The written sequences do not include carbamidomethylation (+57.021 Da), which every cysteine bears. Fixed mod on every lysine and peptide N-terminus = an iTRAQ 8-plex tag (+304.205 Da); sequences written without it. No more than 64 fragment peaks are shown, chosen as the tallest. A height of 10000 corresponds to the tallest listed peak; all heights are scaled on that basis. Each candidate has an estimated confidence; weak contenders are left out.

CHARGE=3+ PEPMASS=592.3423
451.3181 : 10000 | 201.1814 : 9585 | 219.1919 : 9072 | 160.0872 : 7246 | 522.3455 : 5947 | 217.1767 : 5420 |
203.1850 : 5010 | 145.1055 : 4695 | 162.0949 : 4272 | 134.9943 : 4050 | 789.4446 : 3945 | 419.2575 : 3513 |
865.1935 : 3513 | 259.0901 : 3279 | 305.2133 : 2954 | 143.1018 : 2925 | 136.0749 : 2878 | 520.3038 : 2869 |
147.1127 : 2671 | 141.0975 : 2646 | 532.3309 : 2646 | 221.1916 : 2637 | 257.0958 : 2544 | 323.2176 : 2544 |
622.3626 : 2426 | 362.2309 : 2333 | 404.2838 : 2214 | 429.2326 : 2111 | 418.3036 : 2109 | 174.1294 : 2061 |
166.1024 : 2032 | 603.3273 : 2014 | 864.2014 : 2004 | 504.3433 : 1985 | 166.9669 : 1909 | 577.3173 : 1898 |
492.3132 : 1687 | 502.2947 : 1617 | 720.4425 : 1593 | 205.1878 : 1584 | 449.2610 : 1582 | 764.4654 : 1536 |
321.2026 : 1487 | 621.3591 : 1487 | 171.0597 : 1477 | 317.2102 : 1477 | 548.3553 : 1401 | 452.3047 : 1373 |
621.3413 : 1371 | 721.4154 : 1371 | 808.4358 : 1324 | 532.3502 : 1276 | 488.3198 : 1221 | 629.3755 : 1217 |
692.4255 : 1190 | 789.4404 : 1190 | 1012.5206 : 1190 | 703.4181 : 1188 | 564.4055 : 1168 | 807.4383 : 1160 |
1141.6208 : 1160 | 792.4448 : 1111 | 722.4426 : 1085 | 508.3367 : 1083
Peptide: GSATVSFGELAK, probability 0.99
Modified residues: only the fixed ones
Elemental formula: C65[13C]14H131N19[15N]2O24
Monoisotopic mass: 1774.0086 Da
Precursor mass error: -2.0 ppm
Share of listed intensity explained: 21%
Cleavages seen: 8 of 11
Protein: Arginine-hydroxylase NDUFAF5, mitochondrial (Ndufaf5, A2APY7)
Organism: Mus musculus
Measured neutral mass: 1774.005 Da
Order taken from the database: V5-S6, F7-G8, E9-L10
Peaks accounted for: 451.3181 is y1, 522.3455 is y2, 764.4654 is y4, 362.2309 is b1, 449.2610 is b2, 520.3038 is b3, 621.3591 is b4, 807.4383 is b6, 504.3433 is y2-18, 502.2947 is b3-18, 603.3273 is b4-18, 789.4404 is b6-18, 492.3132 is a3

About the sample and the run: The biological source of the sample is Mus musculus. Conditions of this sample: material: cultured fibroblast cells; time: 24 h treatment; medium: DMEM with 10% fetal bovine serum; mixed in run: normal NIH-3T3 and Ras-transformed NIH-3T3 cells treated with vehicle (DMSO), geldanamycin, PU-H71 or pochoxime A. Protein digestion was performed with trypsin. Which instrument? TripleTOF 5600.